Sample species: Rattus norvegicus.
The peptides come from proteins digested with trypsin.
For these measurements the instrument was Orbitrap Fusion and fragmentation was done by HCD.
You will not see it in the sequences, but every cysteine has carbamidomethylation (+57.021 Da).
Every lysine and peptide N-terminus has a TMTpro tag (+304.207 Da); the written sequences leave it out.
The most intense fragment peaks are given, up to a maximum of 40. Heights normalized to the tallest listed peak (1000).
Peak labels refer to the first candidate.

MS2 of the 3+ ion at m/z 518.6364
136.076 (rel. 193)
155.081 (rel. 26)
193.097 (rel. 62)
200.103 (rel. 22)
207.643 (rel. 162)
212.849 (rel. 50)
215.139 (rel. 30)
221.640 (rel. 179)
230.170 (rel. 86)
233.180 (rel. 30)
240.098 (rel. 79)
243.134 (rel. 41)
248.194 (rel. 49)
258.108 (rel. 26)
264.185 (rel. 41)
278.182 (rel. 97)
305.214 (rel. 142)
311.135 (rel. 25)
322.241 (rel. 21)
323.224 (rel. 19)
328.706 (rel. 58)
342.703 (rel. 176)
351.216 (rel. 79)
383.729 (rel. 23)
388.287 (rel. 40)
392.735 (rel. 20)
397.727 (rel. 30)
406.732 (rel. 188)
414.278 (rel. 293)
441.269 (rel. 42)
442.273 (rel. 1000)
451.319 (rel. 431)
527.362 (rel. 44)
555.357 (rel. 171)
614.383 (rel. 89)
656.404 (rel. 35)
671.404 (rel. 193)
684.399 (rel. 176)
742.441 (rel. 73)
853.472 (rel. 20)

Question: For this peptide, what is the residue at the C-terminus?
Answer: Residue: lysine (K).

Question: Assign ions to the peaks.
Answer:
451.319: y1+ +K
614.383: y2+ +Y
671.404: y3+ +G
742.441: y4+ +A
442.273: b1+ +H
221.640: b1++
555.357: b2+ +L
278.182: b2++
684.399: b3+ +E
342.703: b3++
406.732: b4++ +Q
853.472: y5-NH3+
397.727: b4-H2O++
414.278: a1+
527.362: a2+
656.404: a3+
200.103: internal QA
215.139: internal LE-CO
240.098: internal EQ-H2O
243.134: internal LE
258.108: internal EQ
136.076: Imm-Y
305.214: intact tag

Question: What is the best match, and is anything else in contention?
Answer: HLEQAGYK
ID confidence: 0.99
Not ruled out: none

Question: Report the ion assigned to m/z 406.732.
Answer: At m/z 406.732 the ion is b4++, which denotes the first 4 residues (HLEQ), charge 2+.

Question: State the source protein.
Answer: Phosphomannomutase (Pmm2, B5DF46), residues 191 to 198.

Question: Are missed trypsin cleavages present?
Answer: There are none.

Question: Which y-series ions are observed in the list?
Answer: y1, y2, y3 and y4.